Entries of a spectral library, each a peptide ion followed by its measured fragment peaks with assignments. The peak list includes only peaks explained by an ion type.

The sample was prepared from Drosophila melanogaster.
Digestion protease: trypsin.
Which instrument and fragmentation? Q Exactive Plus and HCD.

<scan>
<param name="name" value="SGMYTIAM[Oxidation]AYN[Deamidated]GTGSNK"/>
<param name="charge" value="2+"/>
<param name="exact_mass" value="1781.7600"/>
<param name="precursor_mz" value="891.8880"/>
<mass_to_charge>129.103 136.076 147.113 215.140 261.156 265.119 276.101 350.135 405.210 411.171 439.165 506.259 522.201 540.212 563.279 635.285 678.307 706.320 841.368 859.892 882.885 912.405 995.444 1059.441 1066.479 1112.469 1130.475 1179.568 1243.565 1280.614 1344.611 1507.672</mass_to_charge>
<y>29 40 16 11 9 15 45 8 21 11 8 10 42 15 40 33 21 15 39 8 12 52 15 47 56 9 100 18 36 12 46 10</y>
<annotation>"y1-H2O" "immonium Y" "y1" "int TI" "y2" "int YT" "b3" "int AYN[Deamidated]" "y4" "a4" "b4" "y5" "b5-H2O" "b5" "y6" "b6-H2O" "y7" "b7-H2O" "y8" "prec-CH4SO++" "prec-H2O++" "y9" "y10-CH4SO" "y10" "y11-CH4SO" "y11-H2O" "y11" "y12-CH4SO" "y12" "y13-CH4SO" "y13" "y14"</annotation>
</scan>
Est. probability: 0.99